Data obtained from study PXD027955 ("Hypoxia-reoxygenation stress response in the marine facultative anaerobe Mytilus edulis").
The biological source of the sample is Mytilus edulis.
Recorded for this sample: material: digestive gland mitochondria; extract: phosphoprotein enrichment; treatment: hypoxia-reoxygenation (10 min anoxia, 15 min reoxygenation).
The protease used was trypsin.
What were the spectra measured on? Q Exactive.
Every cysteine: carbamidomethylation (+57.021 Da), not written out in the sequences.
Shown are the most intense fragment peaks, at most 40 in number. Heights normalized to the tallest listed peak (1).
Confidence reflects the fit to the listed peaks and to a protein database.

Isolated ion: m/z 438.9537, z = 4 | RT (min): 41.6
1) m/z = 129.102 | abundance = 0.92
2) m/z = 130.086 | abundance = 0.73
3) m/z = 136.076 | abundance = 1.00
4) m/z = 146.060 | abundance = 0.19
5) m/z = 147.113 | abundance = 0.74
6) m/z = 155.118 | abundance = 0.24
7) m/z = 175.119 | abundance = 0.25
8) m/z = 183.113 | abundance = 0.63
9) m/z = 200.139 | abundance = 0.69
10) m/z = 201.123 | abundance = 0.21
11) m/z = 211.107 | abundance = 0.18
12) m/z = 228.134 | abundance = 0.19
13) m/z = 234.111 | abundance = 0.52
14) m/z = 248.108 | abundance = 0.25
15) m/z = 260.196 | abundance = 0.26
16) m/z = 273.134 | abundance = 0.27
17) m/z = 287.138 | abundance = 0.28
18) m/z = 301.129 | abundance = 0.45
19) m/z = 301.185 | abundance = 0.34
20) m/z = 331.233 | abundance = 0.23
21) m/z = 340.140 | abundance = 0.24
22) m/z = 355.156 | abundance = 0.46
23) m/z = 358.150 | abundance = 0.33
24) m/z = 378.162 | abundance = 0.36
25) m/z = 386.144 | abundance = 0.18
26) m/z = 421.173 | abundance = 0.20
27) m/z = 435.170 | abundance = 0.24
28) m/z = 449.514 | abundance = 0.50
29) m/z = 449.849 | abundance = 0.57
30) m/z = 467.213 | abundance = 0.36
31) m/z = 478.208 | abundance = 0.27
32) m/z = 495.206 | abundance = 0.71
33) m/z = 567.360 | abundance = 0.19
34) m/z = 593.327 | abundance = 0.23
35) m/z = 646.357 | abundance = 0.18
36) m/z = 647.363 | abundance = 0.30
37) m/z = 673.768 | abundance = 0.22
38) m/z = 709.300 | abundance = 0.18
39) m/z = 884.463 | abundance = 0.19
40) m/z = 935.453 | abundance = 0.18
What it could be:
* HYGHVDCPGHADFIK - very strong
PTMs: only the fixed ones; Molecular formula: C78H109N23O22S; Theoretical neutral mass: 1751.7838 Da; Error: +1.1 ppm; Matched intensity: 60%; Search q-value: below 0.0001; Protein match: Elongation factor Tu, mitochondrial (MEDL_8704, A0A8S3QDV1); Residues: 136-150; Organism: Mytilus edulis; Observed mass: 1751.786 Da
Fragment matches: 129.10 y1-H2O, 130.09 y1-NH3, 136.08 imm(Y), 147.11 y1, 248.11 b4^2, 260.20 y2, 273.13 a2, 301.13 b2, 340.14 b3-H2O, 355.16 b6^2, 358.15 b3, 435.17 b7^2, 449.51 b12^3, 449.85 b12^3 13C, 467.21 a4, 495.21 b4, 593.33 y5, 673.77 b12^2, 709.30 b6, 884.46 y8